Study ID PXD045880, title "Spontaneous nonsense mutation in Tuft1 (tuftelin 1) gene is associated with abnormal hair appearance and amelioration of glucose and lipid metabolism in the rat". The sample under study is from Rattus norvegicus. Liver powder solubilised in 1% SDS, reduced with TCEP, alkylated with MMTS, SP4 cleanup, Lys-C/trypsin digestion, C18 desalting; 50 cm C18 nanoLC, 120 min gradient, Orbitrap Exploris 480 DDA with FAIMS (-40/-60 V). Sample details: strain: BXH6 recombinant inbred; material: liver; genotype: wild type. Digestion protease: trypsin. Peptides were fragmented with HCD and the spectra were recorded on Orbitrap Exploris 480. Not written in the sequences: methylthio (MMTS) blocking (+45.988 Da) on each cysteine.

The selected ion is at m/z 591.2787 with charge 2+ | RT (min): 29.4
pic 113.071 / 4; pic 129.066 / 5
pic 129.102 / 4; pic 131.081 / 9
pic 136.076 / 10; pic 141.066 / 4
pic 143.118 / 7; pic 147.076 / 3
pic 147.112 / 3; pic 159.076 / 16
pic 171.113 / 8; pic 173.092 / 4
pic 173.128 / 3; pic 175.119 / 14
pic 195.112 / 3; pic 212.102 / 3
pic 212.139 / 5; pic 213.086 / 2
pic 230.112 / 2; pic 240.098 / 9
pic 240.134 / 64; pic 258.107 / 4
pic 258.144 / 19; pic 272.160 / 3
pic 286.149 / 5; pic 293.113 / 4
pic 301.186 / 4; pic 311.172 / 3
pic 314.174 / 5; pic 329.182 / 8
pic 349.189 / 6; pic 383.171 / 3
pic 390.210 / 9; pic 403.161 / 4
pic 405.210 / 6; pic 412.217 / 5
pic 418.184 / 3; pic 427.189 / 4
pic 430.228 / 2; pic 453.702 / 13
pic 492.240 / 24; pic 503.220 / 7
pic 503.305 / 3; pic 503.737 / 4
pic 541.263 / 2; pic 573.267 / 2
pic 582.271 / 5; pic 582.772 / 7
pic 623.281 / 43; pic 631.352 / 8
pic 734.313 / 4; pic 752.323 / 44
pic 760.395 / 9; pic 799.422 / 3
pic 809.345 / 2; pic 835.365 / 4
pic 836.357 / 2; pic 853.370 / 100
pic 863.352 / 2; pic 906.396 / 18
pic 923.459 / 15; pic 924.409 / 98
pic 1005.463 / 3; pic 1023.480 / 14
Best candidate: GTVATEMSTER (confidence 99%)
Matched intensity: 79%
Backbone bonds with an ion: 8 of 10
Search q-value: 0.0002
Protein match: Apolipoprotein B-100 (Apob, Q7TMA5)
Location: 184-194
Neutral mass: 1180.543 Da
Peak assignments: 131.081 a2, 141.066 b2-H2O, 143.118 int VA-CO, 159.076 b2, 171.113 int VA, 173.092 int AT, 175.119 y1, 240.134 b3-H2O, 258.144 b3, 272.160 int TVA, 286.149 y2-H2O, 301.186 a4, 311.172 b4-H2O, 329.182 b4, 405.210 y3, 412.217 b5-H2O, 418.184 y7-H2O^2+, 427.189 y7^2+, 430.228 b5, 453.702 y8-H2O^2+, 492.240 y4, 541.263 b6-H2O, 582.271 parent-H2O^2+, 582.772 parent-H2O^2+ M+1, 623.281 y5, 734.313 y6-H2O, 752.323 y6, 835.365 y7-H2O, 853.370 y7, 906.396 y8-H2O, 924.409 y8, 1005.463 y9-H2O, 1023.480 y9